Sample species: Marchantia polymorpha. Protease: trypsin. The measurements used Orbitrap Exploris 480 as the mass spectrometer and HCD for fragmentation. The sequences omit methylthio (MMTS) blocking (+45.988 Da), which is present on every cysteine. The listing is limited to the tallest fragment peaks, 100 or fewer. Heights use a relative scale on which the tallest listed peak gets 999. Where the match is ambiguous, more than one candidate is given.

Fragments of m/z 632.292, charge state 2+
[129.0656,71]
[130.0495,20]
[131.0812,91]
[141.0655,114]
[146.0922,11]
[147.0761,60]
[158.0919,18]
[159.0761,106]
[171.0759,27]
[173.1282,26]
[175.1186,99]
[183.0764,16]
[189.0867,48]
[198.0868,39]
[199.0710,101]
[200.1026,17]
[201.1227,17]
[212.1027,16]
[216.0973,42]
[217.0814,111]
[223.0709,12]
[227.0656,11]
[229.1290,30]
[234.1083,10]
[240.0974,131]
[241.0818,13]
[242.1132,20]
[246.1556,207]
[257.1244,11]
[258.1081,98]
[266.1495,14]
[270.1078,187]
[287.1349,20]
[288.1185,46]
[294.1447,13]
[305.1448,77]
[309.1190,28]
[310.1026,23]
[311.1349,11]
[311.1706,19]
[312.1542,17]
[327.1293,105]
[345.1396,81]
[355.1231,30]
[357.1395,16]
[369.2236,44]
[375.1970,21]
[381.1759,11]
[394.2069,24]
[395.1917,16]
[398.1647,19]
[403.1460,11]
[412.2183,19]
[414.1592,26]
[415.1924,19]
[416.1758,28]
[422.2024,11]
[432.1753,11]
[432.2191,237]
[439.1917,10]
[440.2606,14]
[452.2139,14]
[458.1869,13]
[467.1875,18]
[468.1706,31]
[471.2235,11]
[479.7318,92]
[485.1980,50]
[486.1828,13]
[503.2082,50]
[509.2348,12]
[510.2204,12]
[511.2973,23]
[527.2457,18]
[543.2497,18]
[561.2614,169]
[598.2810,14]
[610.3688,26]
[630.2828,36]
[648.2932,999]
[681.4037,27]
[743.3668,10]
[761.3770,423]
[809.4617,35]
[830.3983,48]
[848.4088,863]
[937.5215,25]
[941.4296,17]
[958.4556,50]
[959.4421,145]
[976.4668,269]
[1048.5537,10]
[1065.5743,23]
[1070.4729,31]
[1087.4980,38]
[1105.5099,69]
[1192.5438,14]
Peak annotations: y6 648.2932, y8 848.4088, y7 761.3770, y9 976.4668, y4 432.2191, y2 246.1556, b3-H2O 270.1078, y5 561.2614, y9-NH3 959.4421, int. EQ-H2O 240.0974, b2-H2O 141.0655, int. SE 217.0814, b2 159.0761, int. SEQ-H2O 327.1293, int. SE-H2O 199.0710, y1 175.1186, int. EQ 258.1081, y9-H2O^2 479.7318, a2 131.0812, int. SEQ 345.1396, y10 1105.5099, y9-H2O 958.4556, b5 503.2082, b5-H2O 485.1980, y8-H2O 830.3983, int. SE-CO 189.0867, b3 288.1185, int. QS 216.0973, int. QS-H2O 198.0868, y10-H2O 1087.4980, y6-H2O 630.2828, y2-NH3 229.1290, b4 416.1758, int. SI-CO 173.1282, y3 375.1970, y4-NH3 415.1924, b4-H2O 398.1647, y1-NH3 158.0919, y5-H2O 543.2497, int. SI 201.1227, y11 1192.5438, b6-H2O 598.2810, b5-NH3 486.1828, int. SEGE 403.1460, y7-H2O 743.3668
Peptide: ASEQSISEGEAR (confidence 99%)
Mods: none | Molecular formula: C49H82N16O23 | Backbone bonds with an ion: 11 of 11 | Protein match: Uncharacterized protein (AXG93_163s1270, A0A176VCA7) | Protein positions: 734-745 | Taxon: Marchantia polymorpha | Observed mass: 1262.569 Da